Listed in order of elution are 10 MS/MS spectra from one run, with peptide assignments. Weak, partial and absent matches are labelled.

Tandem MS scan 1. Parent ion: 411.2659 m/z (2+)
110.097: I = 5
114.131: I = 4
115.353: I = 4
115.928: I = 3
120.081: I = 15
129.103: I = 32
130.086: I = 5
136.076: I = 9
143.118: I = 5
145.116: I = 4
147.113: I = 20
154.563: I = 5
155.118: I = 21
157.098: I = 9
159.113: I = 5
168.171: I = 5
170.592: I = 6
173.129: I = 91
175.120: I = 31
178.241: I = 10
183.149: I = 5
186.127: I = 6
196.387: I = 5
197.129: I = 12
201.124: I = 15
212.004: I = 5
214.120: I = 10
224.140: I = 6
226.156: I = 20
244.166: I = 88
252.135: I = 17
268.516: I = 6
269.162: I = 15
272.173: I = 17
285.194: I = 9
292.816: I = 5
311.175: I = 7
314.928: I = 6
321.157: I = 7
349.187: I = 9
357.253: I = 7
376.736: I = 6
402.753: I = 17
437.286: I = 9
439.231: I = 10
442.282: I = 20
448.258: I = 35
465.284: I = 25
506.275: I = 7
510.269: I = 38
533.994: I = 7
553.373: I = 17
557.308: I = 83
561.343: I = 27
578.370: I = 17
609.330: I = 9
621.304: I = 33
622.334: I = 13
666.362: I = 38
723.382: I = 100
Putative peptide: (+26)-KNPVLPK
Confidence in the match: high, 85%
Lower-ranked matches: something unlisted (very low, 15%)
Modifications: an acetaldehyde adduct on the N-terminus
Error: +0.2 ppm
Intensity explained: 37%
Cleavages seen: 5 of 6
Species: Caenorhabditis elegans
Labelled peaks:
129.103 y1-H2O
130.086 y1-NH3
147.113 y1
155.118 b1
224.140 b4-H2O++
226.156 y2-H2O
244.166 y2
252.135 b2-NH3
269.162 b2
311.175 NPV internal
349.187 b3-NH3
357.253 y3
402.753 precursor-NH3++
437.286 a4
448.258 b4-NH3
465.284 b4
553.373 y5
561.343 b5-NH3
578.370 b5

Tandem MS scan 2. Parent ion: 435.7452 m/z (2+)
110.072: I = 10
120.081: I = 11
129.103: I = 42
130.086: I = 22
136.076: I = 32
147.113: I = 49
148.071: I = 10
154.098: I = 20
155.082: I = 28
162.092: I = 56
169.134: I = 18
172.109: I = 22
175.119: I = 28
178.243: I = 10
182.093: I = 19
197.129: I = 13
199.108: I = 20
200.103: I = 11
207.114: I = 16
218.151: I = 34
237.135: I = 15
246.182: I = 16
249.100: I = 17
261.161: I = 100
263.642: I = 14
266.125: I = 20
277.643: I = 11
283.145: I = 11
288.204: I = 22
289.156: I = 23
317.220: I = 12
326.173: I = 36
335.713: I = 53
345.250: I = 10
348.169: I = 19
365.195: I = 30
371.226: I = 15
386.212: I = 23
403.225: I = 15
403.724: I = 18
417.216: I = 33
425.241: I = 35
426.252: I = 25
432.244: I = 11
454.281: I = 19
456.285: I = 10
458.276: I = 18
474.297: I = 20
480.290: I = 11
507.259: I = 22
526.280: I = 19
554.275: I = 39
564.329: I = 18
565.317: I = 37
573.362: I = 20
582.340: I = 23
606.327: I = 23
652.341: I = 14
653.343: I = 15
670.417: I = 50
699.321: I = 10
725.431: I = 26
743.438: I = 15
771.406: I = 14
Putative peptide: no peptide assigned

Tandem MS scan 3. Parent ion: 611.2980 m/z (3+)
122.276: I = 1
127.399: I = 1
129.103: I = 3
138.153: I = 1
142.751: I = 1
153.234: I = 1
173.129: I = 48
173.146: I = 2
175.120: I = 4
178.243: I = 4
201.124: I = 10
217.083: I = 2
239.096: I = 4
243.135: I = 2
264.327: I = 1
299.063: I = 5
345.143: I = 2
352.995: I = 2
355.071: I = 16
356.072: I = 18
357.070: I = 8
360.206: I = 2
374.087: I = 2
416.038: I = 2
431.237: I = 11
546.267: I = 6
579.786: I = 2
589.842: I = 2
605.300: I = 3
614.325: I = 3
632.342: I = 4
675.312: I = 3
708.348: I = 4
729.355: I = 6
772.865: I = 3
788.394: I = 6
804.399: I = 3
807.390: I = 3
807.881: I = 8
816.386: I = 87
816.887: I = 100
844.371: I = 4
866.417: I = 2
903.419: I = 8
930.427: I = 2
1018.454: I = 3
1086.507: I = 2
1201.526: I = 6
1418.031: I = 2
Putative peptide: TVSEQLRN(deam)DLEDAANR
Confidence in the match: very high, 98%
Modifications: deamidation on N8
Error: +0.8 ppm
Intensity explained: 74%
Cleavages seen: 11 of 15
Species: Caenorhabditis elegans
Labelled peaks:
173.129 a2
175.120 y1
201.124 b2
217.083 SE internal
243.135 LE internal
345.143 SEQ internal
360.206 y3
431.237 y4
546.267 y5
605.300 precursor-H2O+++
675.312 y6
708.348 y12++
772.865 y13++
788.394 y7
807.390 y14-H2O++
807.881 y14-NH3++
816.386 y14++
816.887 y14++ 13C
903.419 y8
1018.454 y9

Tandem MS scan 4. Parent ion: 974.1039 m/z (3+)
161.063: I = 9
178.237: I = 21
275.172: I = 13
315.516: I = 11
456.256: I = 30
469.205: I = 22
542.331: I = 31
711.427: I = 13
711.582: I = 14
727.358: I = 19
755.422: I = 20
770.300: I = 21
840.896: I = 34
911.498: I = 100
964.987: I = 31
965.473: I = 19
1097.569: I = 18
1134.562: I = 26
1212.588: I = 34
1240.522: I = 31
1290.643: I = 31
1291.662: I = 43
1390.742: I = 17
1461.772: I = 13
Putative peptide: GPAGPP(ox)GDQGFDGAP(ox)GGP(ox)GADGEP(ox)GAQGPLGAK
Confidence in the match: very low, 35%
Lower-ranked matches: something unlisted (moderate, 65%)
Labelled peaks:
275.172 y3
456.256 y10++
469.205 P(ox)GGP(ox)GA internal
542.331 y6
727.358 y16++
840.896 y19++
911.498 y10
1097.569 y12
1212.588 y13
1240.522 b14

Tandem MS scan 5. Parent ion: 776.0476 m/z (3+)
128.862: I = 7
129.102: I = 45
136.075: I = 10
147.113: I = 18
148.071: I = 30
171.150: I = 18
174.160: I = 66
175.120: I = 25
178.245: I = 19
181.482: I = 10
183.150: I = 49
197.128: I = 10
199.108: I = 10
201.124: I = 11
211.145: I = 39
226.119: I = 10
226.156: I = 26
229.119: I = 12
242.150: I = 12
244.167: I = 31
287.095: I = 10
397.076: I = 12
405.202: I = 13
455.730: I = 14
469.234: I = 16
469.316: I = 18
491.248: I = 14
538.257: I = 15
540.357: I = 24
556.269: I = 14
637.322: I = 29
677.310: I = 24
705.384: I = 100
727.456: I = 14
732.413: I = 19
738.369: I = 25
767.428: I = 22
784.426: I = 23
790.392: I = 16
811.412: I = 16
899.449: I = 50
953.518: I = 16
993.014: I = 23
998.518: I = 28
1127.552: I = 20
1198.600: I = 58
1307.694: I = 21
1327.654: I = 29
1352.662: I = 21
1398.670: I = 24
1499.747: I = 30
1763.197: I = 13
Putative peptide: (+26)-LAEESVTATAEAEVDEDAPKPK
Confidence in the match: high, 85%
Lower-ranked matches: something unlisted (very low, 15%)
Modifications: an acetaldehyde adduct on the N-terminus
Error: -0.6 ppm
Intensity explained: 53%
Cleavages seen: 15 of 21
Species: Caenorhabditis elegans
Labelled peaks:
129.102 y1-H2O
147.113 y1
183.150 a2
201.124 VT internal
211.145 b2
226.156 y2-H2O
229.119 EV internal
244.167 y2
469.234 b4
469.316 y4
491.248 y9-NH3++
538.257 b5-H2O
540.357 y5
556.269 b5
637.322 b6-H2O
738.369 b7-H2O
784.426 y7
899.449 y8
998.518 y9
1127.552 y10
1198.600 y11
1327.654 y12
1398.670 y13
1499.747 y14

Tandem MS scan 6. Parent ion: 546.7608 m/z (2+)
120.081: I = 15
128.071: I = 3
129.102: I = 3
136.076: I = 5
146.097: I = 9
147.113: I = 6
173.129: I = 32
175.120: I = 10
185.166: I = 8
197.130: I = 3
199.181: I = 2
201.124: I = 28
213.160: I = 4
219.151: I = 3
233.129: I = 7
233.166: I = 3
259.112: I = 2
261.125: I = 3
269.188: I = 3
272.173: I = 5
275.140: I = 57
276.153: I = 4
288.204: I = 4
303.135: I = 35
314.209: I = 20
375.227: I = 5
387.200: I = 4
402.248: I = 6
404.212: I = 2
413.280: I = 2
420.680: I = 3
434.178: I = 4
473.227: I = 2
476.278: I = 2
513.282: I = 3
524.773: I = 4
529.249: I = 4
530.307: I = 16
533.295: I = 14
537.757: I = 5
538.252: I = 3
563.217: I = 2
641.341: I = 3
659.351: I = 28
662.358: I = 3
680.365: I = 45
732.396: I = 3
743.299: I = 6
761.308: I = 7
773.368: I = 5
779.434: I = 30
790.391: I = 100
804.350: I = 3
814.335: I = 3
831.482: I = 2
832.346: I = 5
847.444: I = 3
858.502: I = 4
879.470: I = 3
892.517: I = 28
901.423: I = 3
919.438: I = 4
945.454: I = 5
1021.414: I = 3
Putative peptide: (+26)-FEMEQNLR
Confidence in the match: high, 85%
Lower-ranked matches: something unlisted (very low, 15%)
Modifications: an acetaldehyde adduct on the N-terminus
Error: +0.1 ppm
Intensity explained: 48%
Cleavages seen: 7 of 7
Species: Homo sapiens
Labelled peaks:
120.081 F immonium
146.097 a1
175.120 y1
275.140 a2
288.204 y2
303.135 b2
402.248 y3
434.178 b3
513.282 y4-NH3
530.307 y4
537.757 precursor-H2O++
538.252 precursor-NH3++
563.217 b4
641.341 y5-H2O
659.351 y5
773.368 y6-NH3
790.391 y6
901.423 y7-H2O
919.438 y7

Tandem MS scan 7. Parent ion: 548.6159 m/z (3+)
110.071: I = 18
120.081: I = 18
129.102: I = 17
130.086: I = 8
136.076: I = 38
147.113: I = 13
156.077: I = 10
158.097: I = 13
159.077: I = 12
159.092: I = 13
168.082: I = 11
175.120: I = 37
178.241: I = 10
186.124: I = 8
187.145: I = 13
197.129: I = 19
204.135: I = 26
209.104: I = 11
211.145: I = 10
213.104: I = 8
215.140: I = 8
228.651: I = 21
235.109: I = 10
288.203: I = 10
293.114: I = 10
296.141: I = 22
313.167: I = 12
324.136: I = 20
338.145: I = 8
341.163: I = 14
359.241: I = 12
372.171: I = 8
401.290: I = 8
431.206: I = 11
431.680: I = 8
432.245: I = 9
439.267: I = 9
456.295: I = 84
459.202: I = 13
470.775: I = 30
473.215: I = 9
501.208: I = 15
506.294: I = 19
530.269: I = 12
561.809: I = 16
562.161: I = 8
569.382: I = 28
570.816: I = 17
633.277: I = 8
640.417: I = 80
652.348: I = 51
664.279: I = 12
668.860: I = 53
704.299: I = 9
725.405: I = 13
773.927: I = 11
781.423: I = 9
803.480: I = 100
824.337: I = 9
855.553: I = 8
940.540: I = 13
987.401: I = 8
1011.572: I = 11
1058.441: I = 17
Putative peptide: (+26)-QWYEAHYALPLAR
Confidence in the match: moderate, 80%
Lower-ranked matches: something unlisted (very low, 20%)
Labelled peaks:
110.071 H immonium
136.076 Y immonium
159.092 W immonium
175.120 y1
209.104 AH internal
211.145 LP internal
228.651 y4++
235.109 YA internal
293.114 YE internal
313.167 a2
324.136 b2-NH3
338.145 EAH internal
341.163 b2
359.241 y3
372.171 AHY internal
439.267 y4-NH3
456.295 y4
470.775 y8++
501.208 YEAH internal
506.294 y9++
561.809 y10-H2O++
569.382 y5
570.816 y10++
633.277 b4
640.417 y6
652.348 y11++
704.299 b5
803.480 y7
824.337 b6-NH3
940.540 y8
987.401 b7-NH3
1011.572 y9
1058.441 b8-NH3

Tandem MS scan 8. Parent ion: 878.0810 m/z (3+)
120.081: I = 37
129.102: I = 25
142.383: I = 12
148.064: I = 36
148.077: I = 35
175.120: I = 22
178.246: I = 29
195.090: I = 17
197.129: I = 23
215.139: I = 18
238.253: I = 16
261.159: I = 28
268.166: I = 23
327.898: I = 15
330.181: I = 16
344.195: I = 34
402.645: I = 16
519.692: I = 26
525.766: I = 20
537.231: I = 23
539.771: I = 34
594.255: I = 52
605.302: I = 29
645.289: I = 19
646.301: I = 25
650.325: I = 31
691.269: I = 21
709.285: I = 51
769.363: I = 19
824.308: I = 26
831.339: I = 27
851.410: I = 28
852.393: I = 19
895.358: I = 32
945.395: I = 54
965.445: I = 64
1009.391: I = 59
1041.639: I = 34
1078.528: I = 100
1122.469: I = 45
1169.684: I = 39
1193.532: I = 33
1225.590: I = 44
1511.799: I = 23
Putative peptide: GHLDNISNNLFLTAINADN(deam)GEM(ox)NK
Confidence in the match: very high, 99%
Modifications: deamidation on N19 and oxidation on M22
Error: -0.9 ppm
Intensity explained: 65%
Cleavages seen: 15 of 23
Species: Caenorhabditis elegans
Labelled peaks:
120.081 F immonium
129.102 y1-H2O
195.090 b2
197.129 LT-H2O internal
215.139 LT internal
261.159 y2
344.195 y3-CH4SO
537.231 y4
539.771 b10++
594.255 y5
645.289 y6-CH4SO
650.325 b6
691.269 y6-H2O
709.285 y6
824.308 y7
851.410 b8
895.358 y8
945.395 y9-CH4SO
965.445 b9
1009.391 y9
1078.528 b10
1122.469 y10
1193.532 y11
1225.590 b11

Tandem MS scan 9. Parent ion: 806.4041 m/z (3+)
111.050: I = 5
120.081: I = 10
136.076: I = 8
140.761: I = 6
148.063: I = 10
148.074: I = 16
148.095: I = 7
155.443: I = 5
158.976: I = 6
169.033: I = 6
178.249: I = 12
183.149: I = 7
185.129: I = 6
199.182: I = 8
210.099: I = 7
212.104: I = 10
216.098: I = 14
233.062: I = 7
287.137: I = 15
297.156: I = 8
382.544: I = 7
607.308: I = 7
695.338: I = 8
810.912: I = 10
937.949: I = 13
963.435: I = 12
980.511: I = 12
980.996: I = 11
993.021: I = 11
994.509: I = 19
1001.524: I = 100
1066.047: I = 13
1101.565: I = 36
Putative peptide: SQAEPGLDQTRPFGIPTGLPNLS with a sodium ion in place of a proton (+21.982 Da); the site is not settled
Confidence in the match: low, 40%
Lower-ranked matches: something unlisted (low, 60%)
Labelled peaks:
120.081 F immonium
212.104 PN internal
216.098 b2
287.137 b3
937.949 b18++
1001.524 y19++
1066.047 y20++
1101.565 y21++

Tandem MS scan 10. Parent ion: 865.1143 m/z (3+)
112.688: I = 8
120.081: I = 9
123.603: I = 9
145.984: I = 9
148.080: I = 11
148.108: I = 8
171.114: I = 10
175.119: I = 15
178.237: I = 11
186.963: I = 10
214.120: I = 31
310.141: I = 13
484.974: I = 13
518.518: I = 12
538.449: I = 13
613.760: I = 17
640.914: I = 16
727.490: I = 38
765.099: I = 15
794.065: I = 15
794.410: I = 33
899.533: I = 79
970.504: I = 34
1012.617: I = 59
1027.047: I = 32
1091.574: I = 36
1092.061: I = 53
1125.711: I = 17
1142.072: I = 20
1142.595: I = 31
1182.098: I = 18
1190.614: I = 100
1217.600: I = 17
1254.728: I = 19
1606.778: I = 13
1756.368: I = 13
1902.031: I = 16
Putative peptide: VNPTELEQYNIEILGDNLIVIR and a potassium ion in place of a proton (+37.956 Da), position not fixed by the fragments
Confidence in the match: high, 90%
Labelled peaks:
171.114 LG internal
175.119 y1
214.120 b2
727.490 y6
899.533 y8
970.504 y16++
1012.617 y9
1027.047 y17++
1091.574 y18++
1125.711 y10
1142.072 y19++
1182.098 y20-NH3++
1190.614 y20++
1254.728 y11

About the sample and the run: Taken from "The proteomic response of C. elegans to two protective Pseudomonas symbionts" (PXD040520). The biological source of the sample is Caenorhabditis elegans. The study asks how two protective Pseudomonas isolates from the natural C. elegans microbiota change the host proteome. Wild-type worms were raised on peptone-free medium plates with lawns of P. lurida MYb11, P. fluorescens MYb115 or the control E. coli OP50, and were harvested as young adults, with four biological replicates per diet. Conditions of this sample: material: whole body; genotype: wild type; treatment: Escherichia coli OP50 (control); time: 12 h post L4 (young adult); medium: peptone-free medium plates. enzyme=trypsin. Measured on Orbitrap Fusion Lumos (HCD).